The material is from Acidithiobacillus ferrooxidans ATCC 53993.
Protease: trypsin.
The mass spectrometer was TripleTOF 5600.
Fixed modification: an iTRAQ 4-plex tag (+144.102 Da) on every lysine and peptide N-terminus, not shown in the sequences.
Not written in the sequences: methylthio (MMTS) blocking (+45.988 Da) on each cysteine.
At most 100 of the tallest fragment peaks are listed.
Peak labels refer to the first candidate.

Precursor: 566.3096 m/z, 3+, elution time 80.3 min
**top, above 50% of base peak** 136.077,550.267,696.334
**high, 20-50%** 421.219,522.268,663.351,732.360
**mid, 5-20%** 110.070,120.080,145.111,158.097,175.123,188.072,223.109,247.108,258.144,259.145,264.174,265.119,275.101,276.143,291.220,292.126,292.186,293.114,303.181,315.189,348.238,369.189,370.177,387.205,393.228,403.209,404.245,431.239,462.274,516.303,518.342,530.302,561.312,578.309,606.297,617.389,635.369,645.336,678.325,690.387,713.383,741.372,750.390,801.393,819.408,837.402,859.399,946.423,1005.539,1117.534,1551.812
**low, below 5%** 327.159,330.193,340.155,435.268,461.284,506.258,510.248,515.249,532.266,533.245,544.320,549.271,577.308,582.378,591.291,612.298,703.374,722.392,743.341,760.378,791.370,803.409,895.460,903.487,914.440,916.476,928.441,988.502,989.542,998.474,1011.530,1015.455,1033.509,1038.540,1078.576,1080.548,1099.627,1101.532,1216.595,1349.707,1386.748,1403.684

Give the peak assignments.
136.077 (immonium Y) | 145.111 (whole tag) | 578.309 (b4) | 431.239 (b3) | 348.238 (y2) | 518.342 (y4) | 741.372 (b5) | 291.220 (y1) | 713.383 (a5) | 303.181 (b2) | 120.080 (immonium F) | 1349.707 (b12)

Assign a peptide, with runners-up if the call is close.
GTQFYPGANVGIGK
Confidence: 0.99

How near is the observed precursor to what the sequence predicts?
A theoretical m/z of 566.3135 puts the error at -7.0 ppm.